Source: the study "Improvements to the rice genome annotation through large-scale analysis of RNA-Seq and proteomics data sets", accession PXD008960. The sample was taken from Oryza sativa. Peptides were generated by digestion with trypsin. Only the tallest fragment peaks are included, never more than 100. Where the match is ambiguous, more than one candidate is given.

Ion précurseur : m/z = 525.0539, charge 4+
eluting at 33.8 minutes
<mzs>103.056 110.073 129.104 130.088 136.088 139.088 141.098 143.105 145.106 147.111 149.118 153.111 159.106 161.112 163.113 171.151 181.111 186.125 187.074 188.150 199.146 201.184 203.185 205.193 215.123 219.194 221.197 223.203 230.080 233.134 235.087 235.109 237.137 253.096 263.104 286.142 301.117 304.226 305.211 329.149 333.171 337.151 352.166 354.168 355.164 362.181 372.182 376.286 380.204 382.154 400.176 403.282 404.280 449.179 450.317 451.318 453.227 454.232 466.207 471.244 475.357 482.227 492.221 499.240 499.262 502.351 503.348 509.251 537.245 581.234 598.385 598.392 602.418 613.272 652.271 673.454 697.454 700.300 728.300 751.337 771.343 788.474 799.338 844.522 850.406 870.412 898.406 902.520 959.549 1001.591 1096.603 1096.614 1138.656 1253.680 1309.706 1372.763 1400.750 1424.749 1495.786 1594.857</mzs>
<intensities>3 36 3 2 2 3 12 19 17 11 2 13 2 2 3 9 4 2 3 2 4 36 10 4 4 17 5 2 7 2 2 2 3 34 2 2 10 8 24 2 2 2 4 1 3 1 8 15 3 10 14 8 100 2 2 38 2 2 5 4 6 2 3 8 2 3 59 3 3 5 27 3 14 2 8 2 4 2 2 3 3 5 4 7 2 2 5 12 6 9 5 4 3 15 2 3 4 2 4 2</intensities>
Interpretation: (itraq8)-VVVADNVHDFVFK(itraq8)
Probability: 0.99
PTMs: an iTRAQ 8-plex tag on the N-terminus and an iTRAQ 8-plex tag on K13
Mass error: -0.7 ppm
Cleavages seen: 12 of 12
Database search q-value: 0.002
Neutral mass: 2096.186 Da
Order not fixed by the main ion series: none
Fragment annotation:
404.280	b1
503.348	b2
451.318	y1
110.073	immonium H
598.385	y2
305.211	intact tag
376.286	a1
1253.680	b9
602.418	b3
902.520	b6
1001.591	b7
844.522	y4
959.549	y5
475.357	a2
466.207	int DNVH
788.474	b5
1400.750	b10
1495.786	y10
1096.614	y6
697.454	y3
1138.656	b8
263.104	int DF
1594.857	y11
235.109	int DF-CO
1424.749	y9
673.454	b4
499.262	y10³⁺
1309.706	y8